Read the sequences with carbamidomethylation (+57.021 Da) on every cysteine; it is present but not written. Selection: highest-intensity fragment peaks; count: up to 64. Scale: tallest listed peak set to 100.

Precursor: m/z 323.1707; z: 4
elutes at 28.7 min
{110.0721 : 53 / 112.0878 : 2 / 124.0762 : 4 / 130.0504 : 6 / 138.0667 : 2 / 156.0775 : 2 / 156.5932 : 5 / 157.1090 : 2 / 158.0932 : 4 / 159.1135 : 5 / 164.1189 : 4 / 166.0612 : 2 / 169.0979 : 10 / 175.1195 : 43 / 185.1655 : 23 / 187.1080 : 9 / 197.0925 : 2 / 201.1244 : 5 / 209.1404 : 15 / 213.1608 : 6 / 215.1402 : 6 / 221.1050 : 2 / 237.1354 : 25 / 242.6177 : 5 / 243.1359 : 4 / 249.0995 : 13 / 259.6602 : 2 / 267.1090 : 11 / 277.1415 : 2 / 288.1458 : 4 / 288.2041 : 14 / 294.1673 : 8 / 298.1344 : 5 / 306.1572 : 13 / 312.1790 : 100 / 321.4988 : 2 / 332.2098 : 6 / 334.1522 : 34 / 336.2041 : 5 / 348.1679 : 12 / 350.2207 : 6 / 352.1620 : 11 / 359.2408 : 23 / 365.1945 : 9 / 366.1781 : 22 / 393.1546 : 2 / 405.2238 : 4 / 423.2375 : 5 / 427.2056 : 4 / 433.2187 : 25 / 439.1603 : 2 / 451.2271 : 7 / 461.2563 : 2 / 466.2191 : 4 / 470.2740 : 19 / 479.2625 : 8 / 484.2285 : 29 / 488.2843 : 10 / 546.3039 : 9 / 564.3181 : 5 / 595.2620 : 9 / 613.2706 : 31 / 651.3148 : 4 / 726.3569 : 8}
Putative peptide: (ac)-VSVHVIEGDHR (confidence 99%)
Mods: acetylation on the N-terminus; Elemental formula: C55H88N18O18; Error: +1.0 ppm; Cleavages seen: 7 of 10; Observed mass: 1288.654 Da
Peak annotations: 175.1195 [y1 +R], 312.1790 [y2 +H], 156.5932 [y2^2], 427.2056 [y3 +D], 484.2285 [y4 +G], 242.6177 [y4^2], 613.2706 [y5 +E], 726.3569 [y6 +I], 321.4988 [y8^3 +HV], 564.3181 [b5], 157.1090 [y1-H2O], 158.0932 [y1-NH3], 294.1673 [y2-H2O], 466.2191 [y4-H2O], 595.2620 [y5-H2O], 298.1344 [y5-H2O^2], 546.3039 [b5-H2O], 201.1244 [a2], 159.1135 [internal-SV-CO], 169.0979 [internal-SV-H2O], 185.1655 [internal-VI-CO], 187.1080 [internal-SV], 209.1404 [internal-VH-CO], 213.1608 [internal-VI], 215.1402 [internal-IE-CO], 237.1354 [internal-VH], 243.1359 [internal-IE], 336.2041 [internal-VHV], 350.2207 [internal-HVI], 423.2375 [internal-SVHV], 439.1603 [internal-EGDH], 479.2625 [internal-HVIE], 110.0721 [immonium H], 112.0878 [immonium R-NH3]

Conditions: Sample from Homo sapiens. The proteins were cleaved with trypsin. Ion dissociation was performed by HCD.